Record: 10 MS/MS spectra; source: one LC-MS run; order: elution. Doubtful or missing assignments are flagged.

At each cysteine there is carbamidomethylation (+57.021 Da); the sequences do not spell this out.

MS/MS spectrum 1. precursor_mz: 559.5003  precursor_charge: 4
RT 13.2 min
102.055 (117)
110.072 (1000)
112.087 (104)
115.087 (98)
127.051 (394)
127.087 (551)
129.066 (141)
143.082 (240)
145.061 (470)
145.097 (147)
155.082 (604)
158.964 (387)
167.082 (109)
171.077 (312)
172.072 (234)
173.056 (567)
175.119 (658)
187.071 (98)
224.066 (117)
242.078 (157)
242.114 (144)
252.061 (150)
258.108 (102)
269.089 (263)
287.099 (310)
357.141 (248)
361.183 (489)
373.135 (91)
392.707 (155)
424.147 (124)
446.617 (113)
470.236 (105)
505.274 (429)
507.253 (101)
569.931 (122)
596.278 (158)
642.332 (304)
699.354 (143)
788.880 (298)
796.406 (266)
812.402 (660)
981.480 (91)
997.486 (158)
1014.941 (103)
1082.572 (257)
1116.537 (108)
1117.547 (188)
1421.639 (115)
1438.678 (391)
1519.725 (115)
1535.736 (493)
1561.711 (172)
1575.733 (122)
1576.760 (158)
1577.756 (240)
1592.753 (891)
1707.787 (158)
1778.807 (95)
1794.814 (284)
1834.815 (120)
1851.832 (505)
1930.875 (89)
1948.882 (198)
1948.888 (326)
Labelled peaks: none
Proposed sequence: no reliable match

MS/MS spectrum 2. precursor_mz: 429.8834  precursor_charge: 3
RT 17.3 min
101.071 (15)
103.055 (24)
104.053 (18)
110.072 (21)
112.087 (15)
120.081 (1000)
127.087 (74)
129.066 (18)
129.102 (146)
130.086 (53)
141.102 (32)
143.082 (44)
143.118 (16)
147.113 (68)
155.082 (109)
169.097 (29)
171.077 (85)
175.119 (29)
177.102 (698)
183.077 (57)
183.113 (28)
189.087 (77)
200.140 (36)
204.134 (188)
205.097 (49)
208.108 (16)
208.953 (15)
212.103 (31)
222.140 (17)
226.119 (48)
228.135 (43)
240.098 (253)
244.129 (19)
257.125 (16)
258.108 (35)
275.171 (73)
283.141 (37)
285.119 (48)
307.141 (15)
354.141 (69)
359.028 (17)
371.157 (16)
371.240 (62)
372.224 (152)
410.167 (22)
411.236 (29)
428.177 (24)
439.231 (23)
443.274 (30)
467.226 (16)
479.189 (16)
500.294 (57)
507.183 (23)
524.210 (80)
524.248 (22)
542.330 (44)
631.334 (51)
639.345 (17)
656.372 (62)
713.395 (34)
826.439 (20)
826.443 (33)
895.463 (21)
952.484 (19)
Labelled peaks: 101.07 [int. AG-CO] | 120.08 [immonium F] | 127.09 [int. GP-CO] | 129.07 [int. AG] | 129.10 [y1-H2O] | 130.09 [y1-NH3] | 141.10 [int. PA-CO] | 143.08 [int. P(+15.99)G-CO] | 147.11 [y1] | 155.08 [int. GP] | 169.10 [int. PA] | 171.08 [int. P(+15.99)G] | 177.10 [a2] | 200.14 [int. NI-CO] | 204.13 [y2] | 205.10 [b2] | 226.12 [int. GPA] | 228.14 [int. NI] | 240.10 [int. P(+15.99)GS-H2O] | 258.11 [int. P(+15.99)GS] | 275.17 [y3] | 283.14 [int. GPAG] | 285.12 [int. P(+15.99)GN] | 371.16 [int. P(+15.99)GSP(+15.99)] | 372.22 [y4] | 428.18 [int. P(+15.99)GSP(+15.99)G] | 542.33 [y6] | 639.35 [y7-NH3] | 656.37 [y7] | 713.40 [y8] | 826.44 [y9] | 895.46 [y10-H2O] | 952.48 [y11-H2O]
Proposed sequence: GFP(+15.99)GSP(+15.99)GNIGPAGK
Probability correct: 75%

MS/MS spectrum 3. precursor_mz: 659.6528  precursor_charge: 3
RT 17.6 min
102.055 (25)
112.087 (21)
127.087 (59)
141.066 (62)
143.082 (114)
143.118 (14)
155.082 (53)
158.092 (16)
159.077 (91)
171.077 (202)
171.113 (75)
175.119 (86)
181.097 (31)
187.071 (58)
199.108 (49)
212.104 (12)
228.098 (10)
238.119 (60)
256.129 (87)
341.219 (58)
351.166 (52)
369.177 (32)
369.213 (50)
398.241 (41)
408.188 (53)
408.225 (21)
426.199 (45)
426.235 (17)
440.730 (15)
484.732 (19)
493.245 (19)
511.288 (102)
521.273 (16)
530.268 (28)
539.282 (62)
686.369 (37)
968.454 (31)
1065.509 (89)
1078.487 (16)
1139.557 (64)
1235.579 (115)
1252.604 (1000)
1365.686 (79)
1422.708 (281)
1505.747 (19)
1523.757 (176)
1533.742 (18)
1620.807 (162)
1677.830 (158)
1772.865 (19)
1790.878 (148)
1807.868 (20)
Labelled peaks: 102.06 [immonium E] | 112.09 [immonium R-NH3] | 127.09 [int. GP-CO] | 143.08 [int. P(+15.99)G-CO] | 143.12 [int. GL-CO] | 155.08 [int. GP] | 158.09 [y1-NH3] | 159.08 [a2] | 171.08 [int. P(+15.99)G] | 171.11 [int. GL] | 175.12 [y1] | 181.10 [int. PT-H2O] | 187.07 [b2] | 199.11 [int. PT] | 228.10 [int. GGP(+15.99)] | 238.12 [int. GPT-H2O] | 256.13 [int. GPT] | 369.18 [int. P(+15.99)GPT] | 369.21 [int. PTGL] | 426.20 [int. P(+15.99)GPTG] | 484.73 [y10-NH3++] | 493.25 [y10++] | 530.27 [y6] | 539.28 [int. P(+15.99)GPTGL] | 686.37 [y7] | 968.45 [y10-NH3] | 1065.51 [y11-NH3] | 1139.56 [y12] | 1235.58 [y13-NH3] | 1252.60 [y13] | 1365.69 [y14] | 1422.71 [y15] | 1505.75 [y16-H2O] | 1523.76 [y16] | 1620.81 [y17] | 1677.83 [y18] | 1772.87 [y19-H2O] | 1790.88 [y19]
Proposed sequence: GEP(+15.99)GPTGLP(+15.99)GPP(+15.99)GERGGP(+15.99)GAR
Probability correct: 70%

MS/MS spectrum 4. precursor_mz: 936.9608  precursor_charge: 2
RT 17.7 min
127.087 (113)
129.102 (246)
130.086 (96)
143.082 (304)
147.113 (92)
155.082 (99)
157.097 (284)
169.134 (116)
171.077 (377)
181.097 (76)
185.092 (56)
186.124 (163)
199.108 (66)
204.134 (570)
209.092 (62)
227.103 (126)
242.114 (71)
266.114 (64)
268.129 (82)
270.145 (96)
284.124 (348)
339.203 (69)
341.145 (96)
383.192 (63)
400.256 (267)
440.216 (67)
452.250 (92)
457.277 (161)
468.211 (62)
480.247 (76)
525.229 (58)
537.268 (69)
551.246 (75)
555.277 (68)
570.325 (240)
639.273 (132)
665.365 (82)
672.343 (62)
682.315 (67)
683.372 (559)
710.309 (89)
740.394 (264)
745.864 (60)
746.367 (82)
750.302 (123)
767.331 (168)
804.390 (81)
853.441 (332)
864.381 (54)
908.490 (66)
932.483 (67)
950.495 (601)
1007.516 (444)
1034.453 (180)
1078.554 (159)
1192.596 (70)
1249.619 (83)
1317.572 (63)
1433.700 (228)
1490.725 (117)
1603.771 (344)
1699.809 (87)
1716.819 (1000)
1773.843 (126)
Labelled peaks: 127.09 [int. GP-CO] | 129.10 [a2] | 130.09 [y1-NH3] | 143.08 [int. GP(+15.99)-CO] | 147.11 [y1] | 155.08 [int. GP] | 157.10 [b2] | 171.08 [int. GP(+15.99)] | 185.09 [int. PS] | 186.12 [y2-H2O] | 199.11 [int. P(+15.99)P(+15.99)-CO] | 204.13 [y2] | 227.10 [int. P(+15.99)P(+15.99)] | 242.11 [int. GPS] | 268.13 [int. P(+15.99)GP] | 270.15 [b3] | 284.12 [int. GP(+15.99)P(+15.99)] | 341.15 [int. GP(+15.99)P(+15.99)G] | 383.19 [b4] | 400.26 [y4] | 440.22 [b5] | 457.28 [y5] | 468.21 [int. P(+15.99)P(+15.99)GPS] | 480.25 [int. P(+15.99)P(+15.99)GPV] | 525.23 [int. P(+15.99)P(+15.99)GPSG] | 537.27 [b6] | 551.25 [int. PP(+15.99)GP(+15.99)P(+15.99)G] | 570.33 [y6] | 683.37 [y7] | 740.39 [y8] | 745.86 [y17++] | 746.37 [y17++ 13C] | 853.44 [y9] | 950.50 [y10] | 1007.52 [y11] | 1078.55 [y12] | 1192.60 [y13] | 1249.62 [y14] | 1433.70 [y16] | 1490.73 [y17] | 1603.77 [y18] | 1716.82 [y19] | 1773.84 [y20]
Proposed sequence: VGP(+15.99)P(+15.99)GPSGNAGPP(+15.99)GP(+15.99)P(+15.99)GPVGK
Probability correct: 90%
Elemental formula: C80H125N23O29
Share of listed intensity explained: 83%
Backbone bonds with an ion: 19 of 20
Protein: Collagen type I alpha 1 chain (COL1A1, A0A9L0RB71)
Species: Equus caballus

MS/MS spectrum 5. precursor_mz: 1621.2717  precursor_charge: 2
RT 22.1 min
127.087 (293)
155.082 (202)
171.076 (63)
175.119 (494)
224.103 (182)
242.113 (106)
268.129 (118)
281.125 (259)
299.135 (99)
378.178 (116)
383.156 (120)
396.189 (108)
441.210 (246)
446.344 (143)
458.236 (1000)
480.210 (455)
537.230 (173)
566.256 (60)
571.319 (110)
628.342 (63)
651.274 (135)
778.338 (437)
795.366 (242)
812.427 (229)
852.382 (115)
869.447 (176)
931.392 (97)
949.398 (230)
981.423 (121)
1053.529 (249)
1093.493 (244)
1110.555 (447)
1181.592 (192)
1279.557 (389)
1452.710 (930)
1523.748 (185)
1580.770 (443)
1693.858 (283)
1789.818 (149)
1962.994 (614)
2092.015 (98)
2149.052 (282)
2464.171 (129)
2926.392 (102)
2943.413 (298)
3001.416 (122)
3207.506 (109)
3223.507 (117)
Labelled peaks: none
Proposed sequence: unassigned

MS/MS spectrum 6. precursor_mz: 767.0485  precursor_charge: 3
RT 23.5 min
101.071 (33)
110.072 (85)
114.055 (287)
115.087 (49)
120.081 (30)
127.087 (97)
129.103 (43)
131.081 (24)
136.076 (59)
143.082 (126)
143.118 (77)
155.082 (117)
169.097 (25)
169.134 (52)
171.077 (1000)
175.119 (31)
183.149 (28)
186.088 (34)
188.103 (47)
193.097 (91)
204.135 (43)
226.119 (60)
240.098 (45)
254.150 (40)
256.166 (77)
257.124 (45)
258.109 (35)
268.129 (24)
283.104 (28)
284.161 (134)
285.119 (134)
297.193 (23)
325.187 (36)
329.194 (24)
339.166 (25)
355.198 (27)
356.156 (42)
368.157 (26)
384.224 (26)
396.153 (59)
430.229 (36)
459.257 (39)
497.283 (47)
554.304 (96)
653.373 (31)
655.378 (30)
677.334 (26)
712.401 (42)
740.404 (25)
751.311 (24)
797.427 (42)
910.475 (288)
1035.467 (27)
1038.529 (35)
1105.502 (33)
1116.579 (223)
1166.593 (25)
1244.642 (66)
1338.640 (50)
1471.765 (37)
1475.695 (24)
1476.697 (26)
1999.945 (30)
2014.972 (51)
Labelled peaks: none
Proposed sequence: unknown

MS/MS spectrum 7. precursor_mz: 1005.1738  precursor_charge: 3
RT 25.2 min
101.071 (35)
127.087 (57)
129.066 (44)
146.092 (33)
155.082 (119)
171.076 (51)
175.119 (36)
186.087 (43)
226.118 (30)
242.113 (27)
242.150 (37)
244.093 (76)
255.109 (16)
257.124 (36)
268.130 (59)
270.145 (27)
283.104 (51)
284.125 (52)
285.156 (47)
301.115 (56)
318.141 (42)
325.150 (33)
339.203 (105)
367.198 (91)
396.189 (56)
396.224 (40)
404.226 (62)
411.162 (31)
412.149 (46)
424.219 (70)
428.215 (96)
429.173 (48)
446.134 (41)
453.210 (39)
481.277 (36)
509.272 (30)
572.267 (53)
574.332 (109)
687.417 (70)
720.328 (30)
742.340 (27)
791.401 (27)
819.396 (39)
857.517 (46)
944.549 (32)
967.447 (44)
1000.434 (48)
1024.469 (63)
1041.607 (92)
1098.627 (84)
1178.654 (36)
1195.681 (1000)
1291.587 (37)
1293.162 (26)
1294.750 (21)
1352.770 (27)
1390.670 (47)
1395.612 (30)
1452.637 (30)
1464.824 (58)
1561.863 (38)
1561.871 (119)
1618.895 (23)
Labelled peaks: 101.07 [immonium Q] | 127.09 [int. GP-CO] | 129.07 [int. AG] | 155.08 [int. GP] | 171.08 [int. P(+15.99)G] | 175.12 [y1] | 186.09 [int. GQ] | 226.12 [int. PQ] | 242.11 [int. QP(+15.99)] | 244.09 [b3] | 257.12 [int. AGQ] | 268.13 [int. P(+15.99)GP] | 270.15 [int. P(+15.99)GV] | 283.10 [b4-H2O] | 301.12 [b4] | 325.15 [int. GPP(+15.99)G] | 367.20 [int. PP(+15.99)GV] | 396.19 [int. P(+15.99)GPQ] | 404.23 [y4] | 411.16 [b5-H2O] | 412.15 [b5-NH3] | 424.22 [int. P(+15.99)GVPG] | 428.22 [int. P(+15.99)GEK] | 429.17 [b5] | 453.21 [int. P(+15.99)GPQG] | 509.27 [int. PGPSGL] | 572.27 [int. P(+15.99)GEKGS] | 574.33 [y6] | 687.42 [y7] | 857.52 [y9] | 944.55 [y10] | 1000.43 [b11] | 1041.61 [y11] | 1098.63 [y12] | 1178.65 [y13-NH3] | 1195.68 [y13] | 1293.16 [y28++] | 1294.75 [y14] | 1395.61 [b15] | 1452.64 [b16] | 1464.82 [y16] | 1561.87 [y17] | 1618.90 [y18]
Proposed sequence: GDAGQP(+15.99)GEKGSP(+15.99)GPQGPP(+15.99)GVPGPSGLIGITGAR
Probability correct: 65%

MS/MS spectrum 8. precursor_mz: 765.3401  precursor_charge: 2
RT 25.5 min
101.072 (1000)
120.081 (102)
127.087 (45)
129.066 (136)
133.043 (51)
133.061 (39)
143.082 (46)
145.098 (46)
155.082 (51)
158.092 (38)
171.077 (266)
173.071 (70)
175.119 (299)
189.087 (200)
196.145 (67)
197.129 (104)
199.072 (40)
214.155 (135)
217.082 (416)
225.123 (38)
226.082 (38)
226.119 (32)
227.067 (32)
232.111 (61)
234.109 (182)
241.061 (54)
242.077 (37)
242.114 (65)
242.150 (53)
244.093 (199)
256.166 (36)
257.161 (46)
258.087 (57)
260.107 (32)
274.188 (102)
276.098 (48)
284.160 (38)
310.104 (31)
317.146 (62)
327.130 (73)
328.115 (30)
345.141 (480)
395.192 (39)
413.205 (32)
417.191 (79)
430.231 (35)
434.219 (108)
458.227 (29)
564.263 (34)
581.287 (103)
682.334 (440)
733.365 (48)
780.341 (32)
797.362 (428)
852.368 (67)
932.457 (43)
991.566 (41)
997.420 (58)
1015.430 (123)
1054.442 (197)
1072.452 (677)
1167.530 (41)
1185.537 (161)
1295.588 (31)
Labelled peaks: 101.07 [immonium Q] | 120.08 [immonium F] | 133.04 [immonium C(cam)] | 158.09 [y1-NH3] | 175.12 [y1] | 189.09 [a2] | 199.07 [b2-H2O] | 214.16 [int. QI-CO] | 217.08 [b2] | 232.11 [int. CV-CO] | 242.15 [int. QI] | 244.09 [int. DQ] | 257.16 [y2-NH3] | 260.11 [int. CV] | 274.19 [y2] | 276.10 [int. GW(+31.99)] | 317.15 [a3] | 327.13 [b3-H2O] | 328.12 [b3-NH3] | 345.14 [b3] | 417.19 [y3-NH3] | 430.23 [a4] | 434.22 [y3] | 458.23 [b4] | 564.26 [y4-NH3] | 581.29 [y4] | 682.33 [y5] | 780.34 [y6-NH3] | 797.36 [y6] | 997.42 [y7-H2O] | 1015.43 [y7] | 1054.44 [y8-H2O] | 1072.45 [y8] | 1167.53 [y9-H2O] | 1185.54 [y9] | 1295.59 [y10-H2O]
Proposed sequence: TDQIGW(+31.99)DTFCVR
Probability correct: 90%
Elemental formula: C65H96N18O23S
Share of listed intensity explained: 77%
Backbone bonds with an ion: 10 of 11
Protein: Collagen alpha-1(XII) chain (COL12A1, A0A3Q2HPX3)
Species: Equus caballus

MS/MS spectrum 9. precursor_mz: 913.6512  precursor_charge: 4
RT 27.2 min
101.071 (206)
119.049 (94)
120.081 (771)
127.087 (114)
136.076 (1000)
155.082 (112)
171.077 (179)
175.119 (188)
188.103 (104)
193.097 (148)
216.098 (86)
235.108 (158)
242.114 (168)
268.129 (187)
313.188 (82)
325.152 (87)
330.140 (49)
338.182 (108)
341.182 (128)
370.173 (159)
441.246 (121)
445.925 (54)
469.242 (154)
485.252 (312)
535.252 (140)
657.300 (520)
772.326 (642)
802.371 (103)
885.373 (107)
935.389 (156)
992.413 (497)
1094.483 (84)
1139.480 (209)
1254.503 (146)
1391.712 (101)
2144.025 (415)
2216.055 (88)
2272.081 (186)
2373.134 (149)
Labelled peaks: 101.07 [immonium Q] | 120.08 [immonium F] | 127.09 [int. GP-CO] | 136.08 [immonium Y] | 155.08 [int. GP] | 171.08 [int. P(+15.99)G] | 175.12 [y1] | 188.10 [int. SQ-CO] | 216.10 [int. SQ] | 242.11 [int. GPS] | 268.13 [int. GPP(+15.99)] | 325.15 [int. GPP(+15.99)G] | 330.14 [b4] | 338.18 [y2] | 370.17 [int. SQGP] | 485.25 [y3] | 535.25 [int. PP(+15.99)GPP(+15.99)G] | 657.30 [y5] | 772.33 [y6] | 935.39 [y7] | 992.41 [y8] | 1094.48 [b13] | 1139.48 [y9] | 1254.50 [y10]
Proposed sequence: GSQGSQGPAGPP(+15.99)GPP(+15.99)GPP(+15.99)GPPGPSGGGYDFGYDGDFYR
Probability correct: 10%
Alternative assignments: GSQGSQGPAGPP(+15.99)GPP(+15.99)GPPGPP(+15.99)GPSGGGYDFGYDGDFYR, 10%; GSQGSQGPAGPP(+15.99)GPPGPP(+15.99)GPP(+15.99)GPSGGGYDFGYDGDFYR, 10%
These differ only in where the modification sits.

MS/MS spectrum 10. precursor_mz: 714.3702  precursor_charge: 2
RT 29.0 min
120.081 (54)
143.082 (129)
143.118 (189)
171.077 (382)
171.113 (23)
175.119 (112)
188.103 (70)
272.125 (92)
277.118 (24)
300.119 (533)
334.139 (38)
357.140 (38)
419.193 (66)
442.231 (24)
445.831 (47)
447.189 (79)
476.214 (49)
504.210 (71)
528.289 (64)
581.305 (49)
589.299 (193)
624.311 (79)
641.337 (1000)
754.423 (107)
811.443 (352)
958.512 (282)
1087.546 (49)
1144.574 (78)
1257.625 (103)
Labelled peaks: 120.08 [immonium F] | 143.08 [int. P(+15.99)G-CO] | 143.12 [a2] | 171.08 [int. P(+15.99)G] | 171.11 [b2] | 175.12 [y1] | 277.12 [int. EF] | 300.12 [int. P(+15.99)GE] | 334.14 [int. GEF] | 447.19 [int. P(+15.99)GEF] | 504.21 [int. P(+15.99)GEFG] | 528.29 [y6] | 624.31 [y7-NH3] | 641.34 [y7] | 754.42 [y8] | 811.44 [y9] | 958.51 [y10] | 1087.55 [y11] | 1144.57 [y12] | 1257.63 [y13]
Proposed sequence: GLP(+15.99)GEFGLP(+15.99)GPAGAR
Probability correct: 75%

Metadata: Sample from Equus caballus. Enzyme: trypsin. Instrument of acquisition: Q Exactive.